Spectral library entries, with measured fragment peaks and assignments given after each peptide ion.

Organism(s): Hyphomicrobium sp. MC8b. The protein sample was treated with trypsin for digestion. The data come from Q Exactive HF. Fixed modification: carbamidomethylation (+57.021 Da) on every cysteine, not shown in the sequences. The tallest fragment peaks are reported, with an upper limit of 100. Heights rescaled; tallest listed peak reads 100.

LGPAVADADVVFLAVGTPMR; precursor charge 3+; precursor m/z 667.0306
[141.103,3.32] "internal-PA-CO"
[143.117,4.04] "a2"
[157.096,4.50] "internal-VG"
[157.133,11.00] "internal-LA-CO"
[158.092,5.11] "y1-NH3"
[169.097,5.61] "internal-PA"
[171.113,5.09] "b2"
[175.119,50.34] "y1"
[185.129,20.41] "internal-LA"
[186.125,2.77]
[187.072,3.22] "internal-AD"
[191.117,4.14]
[197.024,2.82]
[199.180,13.90]
[201.105,4.90] "internal-PM-CO"
[201.124,3.68]
[215.139,3.37]
[226.119,4.97] "internal-GPA"
[227.175,10.85]
[228.135,8.98] "internal-AVG"
[229.098,3.46] "internal-PM"
[233.164,16.03] "internal-FL-CO"
[238.118,4.23]
[246.126,4.45]
[256.089,3.01]
[261.159,10.74] "internal-FL"
[268.166,9.82] "b3"
[286.138,3.68] "internal-VAD"
[287.265,3.16]
[288.204,3.31]
[289.131,8.53] "y2-NH3"
[297.193,4.44]
[298.212,19.01]
[311.207,4.17] "a4"
[325.185,4.90] "internal-GPAV"
[339.202,5.02] "b4"
[359.028,5.96]
[373.139,3.20]
[386.185,38.31] "y3-NH3"
[393.250,3.76]
[397.281,3.44]
[401.166,3.42] "internal-DADV"
[402.246,5.07]
[403.208,26.68] "y3"
[410.275,14.01] "a5"
[438.269,13.87] "b5"
[454.235,3.07]
[472.199,3.90]
[487.237,4.24] "y4-NH3"
[504.255,21.20] "y4"
[509.305,3.33] "b6"
[517.261,9.47]
[526.250,4.19]
[537.326,3.78]
[543.270,28.86] "y5-H2O"
[544.266,3.81]
[559.357,37.06]
[561.281,100.00] "y5"
[571.266,3.34]
[624.331,3.24] "b7"
[640.289,5.86]
[642.343,8.70] "y6-H2O"
[643.329,3.99] "y6-NH3"
[660.349,67.68] "y6"
[674.383,42.02]
[697.315,4.68]
[713.376,14.05] "y7-H2O"
[717.393,5.17]
[731.387,81.93] "y7"
[739.364,3.72]
[773.445,3.74]
[792.389,5.24] "b9-H2O"
[796.371,4.42]
[810.398,31.03] "b9"
[830.470,39.11]
[838.432,9.38]
[839.424,4.28]
[844.474,27.42] "y8"
[889.442,4.58]
[890.438,6.05]
[891.452,11.99] "b10-H2O"
[909.468,42.24] "b10"
[911.486,3.50]
[929.531,5.18]
[990.523,4.90] "b11-H2O"
[991.540,29.69] "y9"
[1008.532,37.01] "b11"
[1054.496,4.17]
[1101.569,4.91]
[1155.604,10.69] "b12"
Confidence: 99%

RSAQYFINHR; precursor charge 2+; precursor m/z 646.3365
[110.071,55.91] "immonium H"
[112.087,17.26] "immonium R-NH3"
[113.071,4.92]
[115.087,5.27]
[120.081,5.36] "immonium F"
[129.102,10.07]
[155.094,5.33]
[157.109,18.08] "y1-H2O"
[157.133,8.65]
[158.092,10.27] "y1-NH3"
[173.091,7.23]
[175.119,100.00] "y1"
[185.128,14.82]
[199.119,19.42]
[212.460,19.39]
[218.055,5.02]
[227.114,9.59] "b2-NH3"
[235.119,5.39]
[252.146,9.17]
[295.150,18.24] "y2-NH3"
[305.143,5.44]
[311.141,6.41] "internal-YF"
[312.179,7.83] "y2"
[349.158,5.94]
[409.194,5.81] "y3-NH3"
[426.217,5.78] "y3"
[475.244,6.38]
[588.327,8.39]
[606.306,6.35] "b5"
[628.813,5.99]
[629.311,6.95]
[637.820,38.37] "precursor-NH3^2"
[725.374,7.90] "a6"
[753.367,15.88] "b6"
[822.436,46.77]
[838.454,21.46] "a7"
[849.438,9.18] "y6"
[866.442,7.81] "b7"
[936.475,7.73]
[952.506,6.08]
[963.478,8.46] "b8-NH3"
[980.494,37.24] "b8"
[981.482,17.57]
[1048.525,7.60] "y8"
[1089.552,28.89] "a9"
[1100.517,6.38] "b9-NH3"
[1117.562,10.08] "b9"
[1135.563,20.02] "y9"
Confidence: 99%

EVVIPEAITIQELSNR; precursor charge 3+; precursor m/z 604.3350
[129.102,5.65]
[136.075,7.88]
[138.092,2.94]
[143.117,2.89]
[147.112,1.74]
[156.101,3.25]
[157.134,6.08]
[158.092,3.22] "y1-NH3"
[175.119,22.96] "y1"
[183.113,24.73]
[185.164,11.32]
[187.144,23.01] "internal-IT-CO"
[195.075,2.25]
[196.111,1.68]
[197.128,6.43] "internal-IT-H2O"
[199.107,30.71] "internal-PE-CO"
[201.087,3.21] "internal-EA"
[201.123,59.23] "a2"
[211.108,11.09] "b2-H2O"
[212.102,3.55]
[213.087,2.14]
[215.139,10.14] "internal-IT"
[217.137,2.99]
[225.122,1.79]
[227.102,61.67] "internal-PE"
[229.118,53.66] "b2"
[230.118,3.60]
[240.096,2.93] "internal-QE-H2O"
[241.081,2.60]
[242.149,6.17] "internal-IQ"
[258.108,11.47] "internal-QE"
[268.165,7.04]
[272.135,7.67] "y2-NH3"
[282.179,9.55]
[289.162,10.46] "y2"
[298.139,100.00] "internal-PEA"
[305.139,3.01]
[310.140,4.01]
[310.175,21.95] "b3-H2O"
[312.151,1.91]
[314.171,1.81] "internal-EAI"
[328.145,1.92]
[328.186,38.53] "b3"
[328.229,1.84]
[336.156,1.89]
[341.152,1.76]
[342.137,3.12]
[353.182,3.31] "internal-IQE-H2O"
[354.165,2.16]
[359.164,7.41] "y3-NH3"
[364.686,12.52] "y6-H2O^2"
[371.191,8.33] "internal-IQE"
[376.192,33.52] "y3"
[381.174,5.80]
[383.227,23.54]
[395.265,7.76]
[397.206,1.91]
[399.187,2.86]
[411.223,25.46] "internal-IPEA"
[412.221,3.51]
[413.275,2.31] "a4"
[423.264,2.00] "b4-H2O"
[427.180,2.66]
[441.272,10.28] "b4"
[455.220,2.17]
[466.267,2.63]
[472.248,6.85] "y4-NH3"
[489.278,56.15] "y4"
[494.261,34.59]
[510.293,2.24]
[512.269,10.09] "internal-PEAIT"
[526.249,5.34]
[600.307,8.17] "y5-H2O"
[601.300,3.54] "y5-NH3"
[607.344,9.61]
[618.319,61.23] "y5"
[625.331,7.17]
[639.336,2.27]
[668.332,2.15]
[711.339,2.28]
[712.326,2.85]
[728.366,14.54] "y6-H2O"
[729.354,29.76] "y6-NH3"
[738.402,10.64] "b7"
[746.378,88.53] "y6"
[824.420,2.16]
[859.461,36.38] "y7"
[916.491,3.53]
[942.503,3.23] "y8-H2O"
[943.483,11.05] "y8-NH3"
[960.509,70.70] "y8"
[1055.565,2.52]
[1073.597,13.44] "y9"
[1074.586,2.84]
[1126.610,2.82] "y10-H2O"
[1144.637,23.28] "y10"
[1255.639,2.78]
[1273.689,11.05]
[1274.673,2.30]
[1370.711,2.69]
Confidence: 99%

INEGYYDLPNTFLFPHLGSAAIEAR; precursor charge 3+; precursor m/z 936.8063
[193.097,3.39] "internal-GY-CO"
[199.180,6.06]
[200.140,1.62] "a2"
[201.123,6.77]
[211.107,6.08] "b2-NH3"
[212.102,7.71] "internal-PN"
[216.098,4.90] "internal-NT"
[221.092,1.51] "internal-GY"
[226.082,4.20] "internal-NE-H2O"
[227.175,5.51]
[228.134,13.34] "b2"
[229.116,5.58]
[235.120,6.98] "internal-PH"
[244.092,11.57] "internal-NE"
[246.156,12.99] "y2"
[251.150,1.56] "internal-HL"
[279.097,3.59] "internal-YD"
[283.104,3.92] "internal-NEG-H2O"
[295.140,8.37] "internal-PNT-H2O"
[301.114,13.61] "internal-NEG"
[313.150,12.32] "internal-PNT"
[315.144,3.61]
[332.126,1.62] "internal-EGY-H2O"
[340.150,3.26] "b3-NH3"
[342.202,21.24]
[344.204,3.65]
[346.176,3.50]
[350.136,1.82] "internal-EGY"
[357.180,4.27] "b3"
[369.176,8.46]
[369.221,1.68]
[397.173,5.40] "b4-NH3"
[414.206,1.60] "b4"
[415.196,1.87]
[419.155,1.72]
[427.290,3.04]
[432.223,1.90]
[436.182,3.59]
[442.159,3.78] "internal-YYD"
[442.210,3.68]
[447.151,4.60]
[460.216,7.06] "internal-PNTF"
[464.180,3.66] "internal-NEGY"
[475.222,1.45]
[499.180,1.73] "internal-GYYD"
[512.781,1.67] "y10^2"
[515.211,3.11]
[532.240,3.89]
[545.311,5.53]
[549.267,1.78]
[555.294,1.44]
[556.284,3.49]
[561.313,5.49] "y11^2"
[561.805,1.68]
[562.304,3.71]
[573.302,6.51] "internal-PNTFL"
[610.222,1.47]
[628.234,1.49]
[702.356,4.53]
[717.386,3.71] "y7"
[720.374,5.20] "internal-PNTFLF"
[774.411,23.44] "y8"
[800.471,1.49]
[876.445,3.40]
[887.495,15.05] "y9"
[920.988,11.29] "y17^2"
[921.477,7.07]
[947.490,6.81]
[975.488,10.23]
[977.518,3.19] "y18^2"
[1003.531,4.03]
[1004.532,6.21]
[1005.527,6.57]
[1024.550,8.31] "y10"
[1034.532,6.53]
[1103.587,1.75] "y11-H2O"
[1104.587,4.29] "y11-NH3"
[1105.577,3.07]
[1106.571,4.05]
[1121.604,100.00] "y11"
[1133.602,1.73]
[1200.619,1.72]
[1201.637,6.91]
[1202.635,15.23]
[1252.655,1.46]
[1268.671,32.32] "y12"
[1283.641,6.58]
[1296.652,3.30]
[1316.655,1.47]
[1317.669,5.65]
[1318.649,5.40]
[1343.645,1.83]
[1381.755,14.99] "y13"
[1417.721,3.43]
[1446.694,5.05]
[1528.820,8.35] "y14"
[1629.869,1.95] "y15"
[1630.873,4.24]
[1840.985,11.24] "y17"
[1841.934,7.54]
Confidence: 99%

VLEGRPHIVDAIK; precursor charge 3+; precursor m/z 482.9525
[101.107,4.03] "immonium K"
[110.072,14.90] "immonium H"
[115.087,5.51]
[120.081,22.09]
[129.102,68.99] "y1-H2O"
[130.086,74.80] "y1-NH3"
[132.081,3.45]
[136.076,5.02]
[143.082,3.44]
[143.117,4.83]
[147.113,88.28] "y1"
[157.134,18.63]
[158.092,4.03]
[159.091,11.61]
[175.120,20.90]
[185.127,3.58]
[185.165,100.00] "a2"
[212.454,5.35]
[213.159,23.90] "b2"
[214.129,3.12]
[215.101,5.47]
[215.139,11.29]
[235.119,18.82]
[260.140,3.27]
[260.197,27.29] "y2"
[280.140,3.32]
[286.139,11.98] "internal-VDA"
[289.144,5.69]
[322.681,5.12]
[331.234,20.53] "y3"
[331.688,11.21]
[343.172,16.33] "internal-EGR"
[345.687,28.22]
[388.220,12.65]
[395.221,5.41] "b7^2"
[402.230,10.46]
[443.729,18.20]
[446.260,11.02] "y4"
[448.243,4.30] "internal-GRPH"
[452.734,43.33]
[456.256,5.04] "internal-LEGR"
[488.257,13.02]
[509.276,29.81]
[544.794,16.66]
[545.320,5.20] "y5"
[549.290,4.62]
[553.323,6.52] "y10^2"
[577.284,32.76]
[617.846,6.19] "y11^2"
[644.353,3.59]
[662.369,12.84]
[674.884,3.61]
[690.367,31.35]
[761.439,6.54] "a7"
[775.429,23.03]
[789.430,14.60] "b7"
[839.467,4.59]
[846.455,4.95]
[874.514,5.33] "y8-H2O"
[904.461,57.28]
[931.534,3.69]
[947.497,4.14]
[975.497,23.96]
[977.507,4.23]
[1017.548,31.20]
[1060.585,18.08]
[1088.594,19.65]
[1173.651,4.90]
Confidence: 99%

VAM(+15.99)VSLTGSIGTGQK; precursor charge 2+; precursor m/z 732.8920
[101.071,6.70] "immonium Q"
[110.071,23.36]
[120.047,6.67]
[120.080,12.89]
[129.102,53.47] "y1-H2O"
[130.086,6.77] "y1-NH3"
[135.977,6.54]
[136.076,7.14]
[138.054,11.93]
[143.117,13.09] "a2"
[147.113,26.05] "y1"
[155.117,22.00]
[159.091,12.16]
[171.112,40.75] "b2"
[175.118,23.73]
[191.933,6.54]
[219.079,24.27] "internal-AM(+15.99)"
[219.115,48.02] "internal-M(+15.99)V-CO"
[240.133,7.82]
[247.111,23.85] "internal-M(+15.99)V"
[254.148,27.73] "b3-CH4SO"
[258.141,7.72] "y2-NH3"
[318.147,100.00] "b3"
[332.190,25.22] "y3"
[433.238,12.76] "y4"
[472.246,7.75] "y5-H2O"
[473.233,7.18] "y5-NH3"
[490.263,80.27] "y5"
[500.253,10.10]
[603.342,27.71] "y6"
[678.348,12.44]
[690.369,12.37] "y7"
[747.395,46.95] "y8"
[848.444,84.42] "y9"
[961.524,36.25] "y10"
[1030.543,12.00] "y11-H2O"
[1048.562,80.81] "y11"
[1147.622,29.69] "y12"
Confidence: 99%